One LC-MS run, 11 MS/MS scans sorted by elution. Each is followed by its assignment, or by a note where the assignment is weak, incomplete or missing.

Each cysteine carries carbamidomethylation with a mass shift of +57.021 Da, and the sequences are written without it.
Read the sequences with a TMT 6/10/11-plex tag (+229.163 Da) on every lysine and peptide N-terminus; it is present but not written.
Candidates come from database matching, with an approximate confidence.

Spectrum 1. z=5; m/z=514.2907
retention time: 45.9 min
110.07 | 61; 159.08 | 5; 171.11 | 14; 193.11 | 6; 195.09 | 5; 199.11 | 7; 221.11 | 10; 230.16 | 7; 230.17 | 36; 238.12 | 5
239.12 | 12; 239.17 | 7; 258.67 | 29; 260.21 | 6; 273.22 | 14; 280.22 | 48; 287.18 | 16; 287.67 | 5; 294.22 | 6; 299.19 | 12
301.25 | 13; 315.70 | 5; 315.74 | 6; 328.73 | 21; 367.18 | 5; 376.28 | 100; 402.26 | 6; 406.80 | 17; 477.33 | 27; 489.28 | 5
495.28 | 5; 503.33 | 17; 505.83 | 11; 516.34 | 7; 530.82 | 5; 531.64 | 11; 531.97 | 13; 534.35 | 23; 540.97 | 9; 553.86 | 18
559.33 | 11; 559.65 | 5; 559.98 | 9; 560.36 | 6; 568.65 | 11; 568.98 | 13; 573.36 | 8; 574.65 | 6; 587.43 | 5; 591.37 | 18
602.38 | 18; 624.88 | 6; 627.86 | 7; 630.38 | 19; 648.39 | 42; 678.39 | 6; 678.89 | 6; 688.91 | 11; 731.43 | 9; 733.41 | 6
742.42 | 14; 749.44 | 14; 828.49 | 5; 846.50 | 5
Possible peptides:
- KCP(ox)VTGHTQHTPTGGGTK, probability 70%
Peak assignments: 110.07 -> immonium H, 159.08 -> internal TG, 171.11 -> internal TP-CO, 195.09 -> internal GH, 199.11 -> internal TP, 221.11 -> internal HT-H2O, 230.16 -> y2-H2O 2+, 230.17 -> cleaved tag, 239.12 -> internal HT, 239.17 -> y2 2+, 258.67 -> y3-H2O 2+, 287.18 -> y4-H2O 2+, 294.22 -> b1 2+, 315.70 -> y5-H2O 2+, 367.18 -> internal HTQ, 376.28 -> y1, 477.33 -> y2, 495.28 -> b9 3+, 516.34 -> y3-H2O, 530.82 -> b5 2+, 534.35 -> y3, 540.97 -> b10 3+, 559.33 -> b6 2+, 573.36 -> y4-H2O, 574.65 -> b11 3+, 587.43 -> b1, 591.37 -> y4, 627.86 -> b7 2+, 630.38 -> y5-H2O, 648.39 -> y5, 678.39 -> b8 2+, 678.89 -> b8 2+ isotope, 731.43 -> y6-H2O, 733.41 -> b9-H2O 2+, 742.42 -> b9 2+, 749.44 -> y6, 828.49 -> y7-H2O, 846.50 -> y7

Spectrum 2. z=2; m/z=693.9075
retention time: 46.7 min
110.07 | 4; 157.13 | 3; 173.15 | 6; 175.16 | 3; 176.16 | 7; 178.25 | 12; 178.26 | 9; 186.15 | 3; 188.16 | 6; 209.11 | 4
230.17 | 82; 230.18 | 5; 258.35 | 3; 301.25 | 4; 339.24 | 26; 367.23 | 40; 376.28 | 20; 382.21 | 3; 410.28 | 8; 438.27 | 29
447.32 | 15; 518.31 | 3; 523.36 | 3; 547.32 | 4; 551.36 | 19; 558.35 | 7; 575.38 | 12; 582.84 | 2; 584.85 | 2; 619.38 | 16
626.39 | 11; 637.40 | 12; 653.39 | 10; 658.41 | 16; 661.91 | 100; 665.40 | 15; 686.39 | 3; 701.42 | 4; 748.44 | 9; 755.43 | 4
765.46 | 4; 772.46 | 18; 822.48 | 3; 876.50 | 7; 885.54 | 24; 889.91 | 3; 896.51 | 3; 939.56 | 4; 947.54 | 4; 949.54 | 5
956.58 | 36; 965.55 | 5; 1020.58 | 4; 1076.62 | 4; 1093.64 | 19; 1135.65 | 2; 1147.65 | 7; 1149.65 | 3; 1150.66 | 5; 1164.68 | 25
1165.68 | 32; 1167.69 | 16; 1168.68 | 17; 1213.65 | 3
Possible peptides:
- HALNM(ox)QAK, probability 99%
Monoisotopic mass: 1385.7855 Da; Protein: Hydrogen:quinone oxidoreductase (Dhaf_2742, B8FWF6); Residues: 176-183
Peak assignments: 110.07 -> immonium H, 230.17 -> cleaved tag, 339.24 -> a1, 367.23 -> b1, 376.28 -> y1, 410.28 -> a2, 438.27 -> b2, 447.32 -> y2, 523.36 -> a3, 551.36 -> b3, 558.35 -> y3-NH3, 575.38 -> y3, 637.40 -> a4, 658.41 -> y4-CH4SO, 661.91 -> prec-CH4SO 2+, 665.40 -> b4, 748.44 -> b5-CH4SO, 772.46 -> y5-CH4SO, 876.50 -> b6-CH4SO, 885.54 -> y6-CH4SO, 947.54 -> b7-CH4SO, 949.54 -> y6, 956.58 -> y7-CH4SO, 1020.58 -> y7

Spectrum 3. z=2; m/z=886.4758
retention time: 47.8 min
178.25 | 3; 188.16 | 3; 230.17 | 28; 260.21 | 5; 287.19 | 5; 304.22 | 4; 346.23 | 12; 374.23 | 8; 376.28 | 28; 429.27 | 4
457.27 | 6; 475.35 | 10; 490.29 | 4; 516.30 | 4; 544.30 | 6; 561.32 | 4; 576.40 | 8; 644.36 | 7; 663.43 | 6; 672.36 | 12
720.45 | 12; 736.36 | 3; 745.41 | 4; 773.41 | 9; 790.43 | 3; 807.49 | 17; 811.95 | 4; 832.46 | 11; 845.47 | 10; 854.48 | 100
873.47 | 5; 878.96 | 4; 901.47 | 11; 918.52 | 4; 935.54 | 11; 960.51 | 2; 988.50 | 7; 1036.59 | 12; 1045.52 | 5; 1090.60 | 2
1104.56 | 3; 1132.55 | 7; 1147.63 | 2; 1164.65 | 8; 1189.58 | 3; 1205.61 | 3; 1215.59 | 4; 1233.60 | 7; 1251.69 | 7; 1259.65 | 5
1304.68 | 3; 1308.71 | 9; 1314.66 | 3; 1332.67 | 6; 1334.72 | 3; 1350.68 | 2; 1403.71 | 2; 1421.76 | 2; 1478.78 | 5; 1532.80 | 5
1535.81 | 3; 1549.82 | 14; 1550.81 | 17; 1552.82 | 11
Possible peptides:
- GSM(ox)SQTQSGSTVK, probability 99%
Monoisotopic mass: 1770.9188 Da; Protein: Protease 1 (P15636); Residues: 299-311
Peak assignments: 230.17 -> cleaved tag, 287.19 -> b1, 346.23 -> a2, 374.23 -> b2, 376.28 -> y1, 457.27 -> b3-CH4SO, 475.35 -> y2, 544.30 -> b4-CH4SO, 576.40 -> y3, 663.43 -> y4, 672.36 -> b5-CH4SO, 720.45 -> y5, 736.36 -> b5, 773.41 -> b6-CH4SO, 807.49 -> y6, 854.48 -> prec-CH4SO 2+, 901.47 -> b7-CH4SO, 918.52 -> y7-NH3, 935.54 -> y7, 988.50 -> b8-CH4SO, 1036.59 -> y8, 1045.52 -> b9-CH4SO, 1132.55 -> b10-CH4SO, 1147.63 -> y9-NH3, 1164.65 -> y9, 1233.60 -> b11-CH4SO, 1251.69 -> y10, 1332.67 -> b12-CH4SO, 1334.72 -> y11-CH4SO, 1421.76 -> y12-CH4SO

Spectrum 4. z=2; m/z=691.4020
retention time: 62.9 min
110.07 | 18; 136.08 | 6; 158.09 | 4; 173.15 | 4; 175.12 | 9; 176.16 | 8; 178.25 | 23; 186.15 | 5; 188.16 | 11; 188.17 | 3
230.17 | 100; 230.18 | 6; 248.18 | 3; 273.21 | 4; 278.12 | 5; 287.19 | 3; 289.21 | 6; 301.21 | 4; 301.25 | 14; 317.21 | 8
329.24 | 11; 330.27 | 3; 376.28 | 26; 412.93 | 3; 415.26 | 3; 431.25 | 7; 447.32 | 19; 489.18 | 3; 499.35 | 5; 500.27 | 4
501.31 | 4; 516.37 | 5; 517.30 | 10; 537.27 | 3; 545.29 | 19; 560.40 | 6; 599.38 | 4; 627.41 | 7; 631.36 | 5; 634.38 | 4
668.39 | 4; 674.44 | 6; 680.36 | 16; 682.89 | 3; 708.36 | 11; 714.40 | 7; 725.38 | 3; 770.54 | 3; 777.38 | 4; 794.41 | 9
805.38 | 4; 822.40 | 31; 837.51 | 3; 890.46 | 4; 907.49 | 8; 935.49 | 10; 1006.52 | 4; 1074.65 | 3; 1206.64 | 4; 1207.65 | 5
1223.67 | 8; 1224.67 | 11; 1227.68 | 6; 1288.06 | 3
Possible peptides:
- SNNYNIAK, probability 99%
Monoisotopic mass: 1380.7767 Da; Protein: Alanine dehydrogenase (Dhaf_2068, B8FRW7); Residues: 220-227
Peak assignments: 136.08 -> immonium Y, 230.17 -> cleaved tag, 289.21 -> a1, 317.21 -> b1, 376.28 -> y1, 431.25 -> b2, 447.32 -> y2, 517.30 -> a3, 545.29 -> b3, 560.40 -> y3, 674.44 -> y4, 680.36 -> a4, 682.89 -> prec-NH3 2+, 708.36 -> b4, 794.41 -> a5, 805.38 -> b5-NH3, 822.40 -> b5, 837.51 -> y5, 907.49 -> a6, 935.49 -> b6, 1006.52 -> b7

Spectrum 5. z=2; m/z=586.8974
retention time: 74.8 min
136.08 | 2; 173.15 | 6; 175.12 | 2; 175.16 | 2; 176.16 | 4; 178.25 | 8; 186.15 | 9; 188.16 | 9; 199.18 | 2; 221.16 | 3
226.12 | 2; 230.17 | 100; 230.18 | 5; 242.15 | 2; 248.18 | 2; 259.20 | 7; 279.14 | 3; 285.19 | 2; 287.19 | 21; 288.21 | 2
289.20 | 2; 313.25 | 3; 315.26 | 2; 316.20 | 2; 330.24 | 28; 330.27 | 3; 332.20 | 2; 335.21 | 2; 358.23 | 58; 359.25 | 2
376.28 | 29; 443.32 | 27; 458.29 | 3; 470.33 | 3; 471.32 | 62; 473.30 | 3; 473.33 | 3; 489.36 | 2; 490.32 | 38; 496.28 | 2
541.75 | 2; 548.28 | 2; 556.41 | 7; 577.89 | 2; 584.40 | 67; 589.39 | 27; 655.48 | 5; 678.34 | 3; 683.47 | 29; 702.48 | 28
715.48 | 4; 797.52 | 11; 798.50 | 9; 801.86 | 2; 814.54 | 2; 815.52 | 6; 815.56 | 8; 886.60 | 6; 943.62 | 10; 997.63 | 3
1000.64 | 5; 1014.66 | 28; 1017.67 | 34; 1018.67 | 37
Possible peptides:
- GAILVNK, probability 99%
Monoisotopic mass: 1171.7694 Da; Protein: Urocanate reductase (Dhaf_4309, B8FUP4); Residues: 300-306
Peak assignments: 230.17 -> cleaved tag, 259.20 -> a1, 287.19 -> b1, 330.24 -> a2, 358.23 -> b2, 359.25 -> y1-NH3, 376.28 -> y1, 443.32 -> a3, 471.32 -> b3, 473.30 -> y2-NH3, 490.32 -> y2, 556.41 -> a4, 577.89 -> prec-H2O 2+, 584.40 -> b4, 589.39 -> y3, 655.48 -> a5, 683.47 -> b5, 702.48 -> y4, 797.52 -> b6, 815.56 -> y5, 886.60 -> y6

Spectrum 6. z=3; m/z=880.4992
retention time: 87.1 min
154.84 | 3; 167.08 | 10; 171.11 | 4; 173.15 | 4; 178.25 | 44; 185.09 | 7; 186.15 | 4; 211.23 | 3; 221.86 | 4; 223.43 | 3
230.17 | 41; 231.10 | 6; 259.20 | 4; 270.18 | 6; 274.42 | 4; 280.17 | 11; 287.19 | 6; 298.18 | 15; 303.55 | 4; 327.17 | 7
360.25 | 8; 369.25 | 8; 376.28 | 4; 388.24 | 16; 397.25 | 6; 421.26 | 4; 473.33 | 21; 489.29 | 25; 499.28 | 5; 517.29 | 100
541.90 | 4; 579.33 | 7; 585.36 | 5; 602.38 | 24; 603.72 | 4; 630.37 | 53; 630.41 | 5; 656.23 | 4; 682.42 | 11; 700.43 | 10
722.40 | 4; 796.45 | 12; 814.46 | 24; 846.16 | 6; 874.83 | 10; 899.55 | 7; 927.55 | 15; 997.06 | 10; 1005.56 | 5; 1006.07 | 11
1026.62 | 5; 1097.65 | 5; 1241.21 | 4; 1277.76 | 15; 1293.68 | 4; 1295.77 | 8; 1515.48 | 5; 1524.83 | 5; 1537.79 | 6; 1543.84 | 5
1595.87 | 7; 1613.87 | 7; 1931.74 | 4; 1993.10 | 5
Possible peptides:
- GTEIPSLVASCPTGAIRP(ox)NPK, probability 70%
Peak assignments: 167.08 -> internal PS-H2O, 171.11 -> internal VA, 185.09 -> internal PS, 230.17 -> cleaved tag, 231.10 -> internal TE, 259.20 -> a1, 280.17 -> internal IPS-H2O, 287.19 -> b1, 298.18 -> internal IPS, 327.17 -> internal PTGA, 360.25 -> a2, 376.28 -> y1, 388.24 -> b2, 397.25 -> internal PSLV, 473.33 -> y2, 489.29 -> a3, 499.28 -> b3-H2O, 517.29 -> b3, 602.38 -> a4, 630.37 -> b4, 682.42 -> y4-H2O, 700.43 -> y4, 796.45 -> b6-H2O, 814.46 -> b6, 874.83 -> prec-NH3 3+, 899.55 -> a7, 927.55 -> b7, 997.06 -> y17-NH3 2+, 1005.56 -> y17 2+, 1006.07 -> y17 2+ isotope, 1026.62 -> b8, 1097.65 -> b9, 1277.76 -> y10-H2O, 1295.77 -> y10, 1524.83 -> y12-H2O, 1595.87 -> y13-H2O, 1613.87 -> y13, 1993.10 -> y17-NH3

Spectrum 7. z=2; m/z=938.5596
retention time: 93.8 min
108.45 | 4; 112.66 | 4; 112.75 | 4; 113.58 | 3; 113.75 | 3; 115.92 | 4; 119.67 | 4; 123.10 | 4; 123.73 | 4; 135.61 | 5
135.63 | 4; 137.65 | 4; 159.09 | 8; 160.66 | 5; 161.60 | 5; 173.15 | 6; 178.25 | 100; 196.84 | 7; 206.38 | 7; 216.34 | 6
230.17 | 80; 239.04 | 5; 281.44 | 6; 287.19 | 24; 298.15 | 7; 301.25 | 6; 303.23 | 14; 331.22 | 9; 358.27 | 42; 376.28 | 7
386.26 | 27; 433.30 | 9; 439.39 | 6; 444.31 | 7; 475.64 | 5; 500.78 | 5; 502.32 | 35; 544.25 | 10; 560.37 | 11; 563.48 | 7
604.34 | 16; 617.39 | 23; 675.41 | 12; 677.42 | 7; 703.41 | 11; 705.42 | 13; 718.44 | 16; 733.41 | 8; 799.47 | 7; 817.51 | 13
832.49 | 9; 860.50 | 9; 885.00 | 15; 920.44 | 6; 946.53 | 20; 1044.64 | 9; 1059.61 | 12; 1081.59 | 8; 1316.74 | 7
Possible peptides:
- GVPSYVNIVTGPSK, probability 99%
Monoisotopic mass: 1875.0871 Da; Protein: 4Fe-4S ferredoxin-type domain-containing protein (Dhaf_2910, B8FYL0); Residues: 261-274
Peak assignments: 230.17 -> cleaved tag, 287.19 -> b1, 358.27 -> a2, 376.28 -> y1, 386.26 -> b2, 560.37 -> y3, 617.39 -> y4, 705.42 -> a5, 718.44 -> y5, 733.41 -> b5, 817.51 -> y6, 832.49 -> b6, 946.53 -> b7, 1044.64 -> y8, 1059.61 -> b8

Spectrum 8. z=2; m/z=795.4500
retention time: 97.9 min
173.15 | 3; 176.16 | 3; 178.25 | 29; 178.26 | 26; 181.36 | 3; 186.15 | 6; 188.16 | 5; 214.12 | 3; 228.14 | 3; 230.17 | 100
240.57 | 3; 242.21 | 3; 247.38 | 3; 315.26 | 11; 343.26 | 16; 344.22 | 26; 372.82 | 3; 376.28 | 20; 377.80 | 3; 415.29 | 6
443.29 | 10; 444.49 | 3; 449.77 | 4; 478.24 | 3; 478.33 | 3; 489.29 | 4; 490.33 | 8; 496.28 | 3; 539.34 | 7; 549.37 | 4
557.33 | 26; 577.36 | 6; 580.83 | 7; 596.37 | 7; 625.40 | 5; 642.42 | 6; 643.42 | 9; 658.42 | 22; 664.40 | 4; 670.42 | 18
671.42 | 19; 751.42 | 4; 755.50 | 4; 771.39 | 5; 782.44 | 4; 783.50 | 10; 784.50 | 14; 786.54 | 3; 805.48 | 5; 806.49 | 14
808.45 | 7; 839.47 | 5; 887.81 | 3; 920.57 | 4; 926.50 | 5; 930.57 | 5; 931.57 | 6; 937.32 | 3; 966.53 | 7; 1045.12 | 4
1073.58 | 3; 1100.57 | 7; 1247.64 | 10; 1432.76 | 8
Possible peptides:
- IFSSSGWGYK, probability 99%
Monoisotopic mass: 1588.8655 Da; Protein: phospholipase D (Dhaf_2987, B8FYT7); Residues: 298-307
Peak assignments: 230.17 -> cleaved tag, 315.26 -> a1, 343.26 -> b1, 376.28 -> y1, 490.33 -> b2, 539.34 -> y2, 549.37 -> a3, 577.36 -> b3, 596.37 -> y3, 664.40 -> b4, 751.42 -> b5, 782.44 -> y4, 808.45 -> b6, 839.47 -> y5, 926.50 -> y6, 1100.57 -> y8, 1247.64 -> y9

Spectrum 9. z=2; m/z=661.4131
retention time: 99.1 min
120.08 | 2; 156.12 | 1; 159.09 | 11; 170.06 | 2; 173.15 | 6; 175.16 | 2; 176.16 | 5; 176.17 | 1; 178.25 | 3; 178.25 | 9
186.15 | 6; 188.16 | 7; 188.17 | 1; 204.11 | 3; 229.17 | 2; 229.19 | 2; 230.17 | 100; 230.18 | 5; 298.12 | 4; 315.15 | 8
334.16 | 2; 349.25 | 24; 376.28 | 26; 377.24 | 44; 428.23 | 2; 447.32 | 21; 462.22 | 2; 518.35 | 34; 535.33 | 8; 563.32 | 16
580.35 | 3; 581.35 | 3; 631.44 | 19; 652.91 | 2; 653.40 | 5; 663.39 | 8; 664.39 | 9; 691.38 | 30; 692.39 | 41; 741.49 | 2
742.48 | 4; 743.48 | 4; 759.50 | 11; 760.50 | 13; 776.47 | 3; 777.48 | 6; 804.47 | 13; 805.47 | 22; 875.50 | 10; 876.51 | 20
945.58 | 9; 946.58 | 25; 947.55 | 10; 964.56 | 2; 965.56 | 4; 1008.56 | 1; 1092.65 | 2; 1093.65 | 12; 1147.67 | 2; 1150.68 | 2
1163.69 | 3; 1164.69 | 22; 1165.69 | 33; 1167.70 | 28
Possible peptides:
- FWQIAAK, probability 99%
Monoisotopic mass: 1320.7960 Da; Protein: Peptidoglycan-binding LysM (Dhaf_2242, B8FSR2); Residues: 78-84
Peak assignments: 120.08 -> immonium F, 159.09 -> immonium W, 230.17 -> cleaved tag, 349.25 -> a1, 376.28 -> y1, 377.24 -> b1, 428.23 -> internal WQI, 447.32 -> y2, 518.35 -> y3, 535.33 -> a2, 563.32 -> b2, 631.44 -> y4, 663.39 -> a3, 691.38 -> b3, 742.48 -> y5-NH3, 759.50 -> y5, 776.47 -> a4, 804.47 -> b4, 875.50 -> b5, 945.58 -> y6

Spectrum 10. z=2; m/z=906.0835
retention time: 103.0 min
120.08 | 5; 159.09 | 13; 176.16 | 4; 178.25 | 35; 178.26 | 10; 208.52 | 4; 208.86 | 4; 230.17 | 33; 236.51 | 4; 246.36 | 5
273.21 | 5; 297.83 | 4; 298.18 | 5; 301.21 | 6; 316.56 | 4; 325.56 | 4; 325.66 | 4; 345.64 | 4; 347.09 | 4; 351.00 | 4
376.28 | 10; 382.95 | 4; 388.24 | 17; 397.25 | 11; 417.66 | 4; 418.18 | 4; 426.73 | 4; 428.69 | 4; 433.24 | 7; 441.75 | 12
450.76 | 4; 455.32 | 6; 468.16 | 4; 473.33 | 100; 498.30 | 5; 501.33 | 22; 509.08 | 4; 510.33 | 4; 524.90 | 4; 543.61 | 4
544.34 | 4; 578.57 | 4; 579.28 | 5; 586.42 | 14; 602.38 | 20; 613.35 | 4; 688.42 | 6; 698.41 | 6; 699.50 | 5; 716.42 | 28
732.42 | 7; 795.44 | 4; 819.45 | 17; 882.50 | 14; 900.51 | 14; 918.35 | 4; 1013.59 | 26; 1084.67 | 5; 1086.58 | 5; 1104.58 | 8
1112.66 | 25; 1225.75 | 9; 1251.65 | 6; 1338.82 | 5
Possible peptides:
- ASITNPSLVIIPK, probability 99%
Monoisotopic mass: 1810.1334 Da; Protein: 4Fe-4S ferredoxin iron-sulfur binding domain protein (Dhaf_3360, B8G2M8); Residues: 211-223
Peak assignments: 230.17 -> cleaved tag, 273.21 -> a1, 298.18 -> internal PSL, 301.21 -> b1, 376.28 -> y1, 388.24 -> b2, 397.25 -> internal PSLV, 455.32 -> y2-H2O, 473.33 -> y2, 501.33 -> b3, 510.33 -> internal PSLVI, 586.42 -> y3, 602.38 -> b4, 688.42 -> a5, 698.41 -> b5-H2O, 699.50 -> y4, 716.42 -> b5, 882.50 -> b7-H2O, 900.51 -> b7, 1013.59 -> b8, 1084.67 -> a9, 1112.66 -> b9, 1225.75 -> b10, 1338.82 -> b11

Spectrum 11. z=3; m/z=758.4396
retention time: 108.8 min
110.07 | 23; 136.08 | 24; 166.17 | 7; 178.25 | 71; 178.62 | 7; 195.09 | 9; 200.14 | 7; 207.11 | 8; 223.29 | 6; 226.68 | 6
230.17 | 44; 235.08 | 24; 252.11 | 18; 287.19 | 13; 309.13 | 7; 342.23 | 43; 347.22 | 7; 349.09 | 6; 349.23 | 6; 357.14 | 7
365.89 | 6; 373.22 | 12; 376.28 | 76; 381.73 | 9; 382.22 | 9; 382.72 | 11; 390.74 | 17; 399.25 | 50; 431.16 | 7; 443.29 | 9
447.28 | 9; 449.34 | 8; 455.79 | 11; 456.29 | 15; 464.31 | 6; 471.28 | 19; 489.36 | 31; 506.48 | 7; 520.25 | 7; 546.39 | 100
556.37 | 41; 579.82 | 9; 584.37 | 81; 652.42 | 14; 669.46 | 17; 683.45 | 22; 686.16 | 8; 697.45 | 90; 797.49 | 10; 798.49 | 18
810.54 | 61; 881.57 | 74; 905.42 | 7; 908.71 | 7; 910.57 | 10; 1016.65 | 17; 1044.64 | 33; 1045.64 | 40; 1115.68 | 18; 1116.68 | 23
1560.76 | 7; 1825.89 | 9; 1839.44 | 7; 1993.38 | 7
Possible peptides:
- GPSIIIAYASCINHGIK via the M+1 peak, probability 99%
Monoisotopic mass: 2271.2815 Da; Protein: Pyruvate:ferredoxin oxidoreductase (Dhaf_4766, B8FZ09); Residues: 1064-1080
Peak assignments: 110.07 -> immonium H, 136.08 -> immonium Y, 195.09 -> internal HG, 230.17 -> cleaved tag, 252.11 -> internal NH, 287.19 -> b1, 309.13 -> internal NHG, 342.23 -> y4 2+, 376.28 -> y1, 390.74 -> y5-NH3 2+, 399.25 -> y5 2+, 443.29 -> a3, 447.28 -> y6-NH3 2+, 455.79 -> y6 2+, 456.29 -> y6 2+ isotope, 471.28 -> b3, 489.36 -> y2, 546.39 -> y3, 556.37 -> a4, 584.37 -> b4, 669.46 -> a5, 683.45 -> y4, 697.45 -> b5, 797.49 -> y5, 798.49 -> y5 isotope, 810.54 -> b6, 881.57 -> b7, 910.57 -> y6, 1016.65 -> a8, 1044.64 -> b8, 1045.64 -> b8 isotope, 1115.68 -> b9, 1116.68 -> b9 isotope

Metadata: The sample was taken from Desulfitobacterium hafniense DCB-2. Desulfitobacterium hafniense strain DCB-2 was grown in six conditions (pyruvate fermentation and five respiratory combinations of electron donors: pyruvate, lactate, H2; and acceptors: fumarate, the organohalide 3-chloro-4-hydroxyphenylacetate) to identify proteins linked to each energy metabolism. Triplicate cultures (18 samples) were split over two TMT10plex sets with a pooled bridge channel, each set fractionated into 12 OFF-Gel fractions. Recorded for this sample: strain: DCB-2; material: cells; extract: OFF-Gel peptide fraction; fraction: 12. Proteolysis: trypsin. Fragmentation: HCD; instrument: Orbitrap Fusion Lumos.